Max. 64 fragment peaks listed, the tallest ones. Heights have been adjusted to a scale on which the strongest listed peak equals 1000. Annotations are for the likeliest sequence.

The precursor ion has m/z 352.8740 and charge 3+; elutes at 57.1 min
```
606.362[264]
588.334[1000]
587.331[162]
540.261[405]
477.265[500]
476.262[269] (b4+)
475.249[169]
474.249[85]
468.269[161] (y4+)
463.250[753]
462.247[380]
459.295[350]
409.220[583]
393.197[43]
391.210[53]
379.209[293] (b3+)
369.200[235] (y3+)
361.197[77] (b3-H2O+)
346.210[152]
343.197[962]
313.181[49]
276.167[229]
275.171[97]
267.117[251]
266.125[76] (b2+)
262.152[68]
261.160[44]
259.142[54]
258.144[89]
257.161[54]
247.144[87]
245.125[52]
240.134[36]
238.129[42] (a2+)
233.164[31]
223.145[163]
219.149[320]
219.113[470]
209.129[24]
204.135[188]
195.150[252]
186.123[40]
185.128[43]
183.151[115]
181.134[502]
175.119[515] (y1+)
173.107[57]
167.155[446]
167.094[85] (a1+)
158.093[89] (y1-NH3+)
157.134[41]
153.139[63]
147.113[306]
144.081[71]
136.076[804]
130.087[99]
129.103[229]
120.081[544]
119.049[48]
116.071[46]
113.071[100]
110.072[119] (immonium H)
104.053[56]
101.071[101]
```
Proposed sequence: H[Carbamidomethyl]ALPLVGHR (40%)
Neutral mass: 1055.600 Da

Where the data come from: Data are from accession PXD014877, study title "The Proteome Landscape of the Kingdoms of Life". Sample conditions: organism: Gallus gallus; fraction: high-pH fraction 7. The proteins underwent trypsin digestion. Acquisition details: instrument Q Exactive, fragmentation HCD.